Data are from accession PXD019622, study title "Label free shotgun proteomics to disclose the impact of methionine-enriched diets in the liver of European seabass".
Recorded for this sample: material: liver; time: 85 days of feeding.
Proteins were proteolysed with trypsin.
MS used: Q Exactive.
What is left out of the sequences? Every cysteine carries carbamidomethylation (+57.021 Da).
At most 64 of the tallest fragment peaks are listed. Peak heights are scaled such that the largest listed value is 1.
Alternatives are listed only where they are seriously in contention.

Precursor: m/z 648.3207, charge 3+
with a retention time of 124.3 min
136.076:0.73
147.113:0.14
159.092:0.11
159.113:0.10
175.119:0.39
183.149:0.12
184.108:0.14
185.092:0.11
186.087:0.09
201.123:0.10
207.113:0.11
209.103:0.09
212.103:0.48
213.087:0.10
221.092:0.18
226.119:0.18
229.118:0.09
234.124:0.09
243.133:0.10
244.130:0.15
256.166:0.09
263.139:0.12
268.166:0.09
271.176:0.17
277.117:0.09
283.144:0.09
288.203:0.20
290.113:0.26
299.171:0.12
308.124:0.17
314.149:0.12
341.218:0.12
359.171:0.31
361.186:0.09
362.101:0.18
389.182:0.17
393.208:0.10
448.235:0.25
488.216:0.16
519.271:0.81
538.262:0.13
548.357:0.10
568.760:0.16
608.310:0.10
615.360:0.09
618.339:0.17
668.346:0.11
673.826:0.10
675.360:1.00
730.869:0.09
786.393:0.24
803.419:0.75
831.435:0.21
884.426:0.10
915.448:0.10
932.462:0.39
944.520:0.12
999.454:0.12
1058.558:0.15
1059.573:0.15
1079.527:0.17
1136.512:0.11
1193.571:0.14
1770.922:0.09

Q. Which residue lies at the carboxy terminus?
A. R = arginine.

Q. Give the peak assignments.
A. 675.360 y6; 519.271 y4; 803.419 y7; 136.076 immonium Y; 212.103 int PN; 175.119 y1; 932.462 y8; 359.171 int FPN; 290.113 b3-H2O; 448.235 y3; 786.393 y7-NH3; 288.203 y2; 221.092 b2; 226.119 int GSV-H2O; 1079.527 y9; 389.182 b4-H2O; 308.124 b3; 618.339 y5; 271.176 y2-NH3; 488.216 int PNFE; 244.130 int GSV; 184.108 int PN-CO; 1193.571 y10; 186.087 int QG; 277.117 int FE

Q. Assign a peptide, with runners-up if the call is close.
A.
* YGSVVFPNFEQGVACLR	99%

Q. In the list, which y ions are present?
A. y1, y2, y3, y4, y5, y6, y7, y8, y9 and y10.

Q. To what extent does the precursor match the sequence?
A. The calculated m/z equals 648.3208; accordingly, the error equals -0.2 ppm.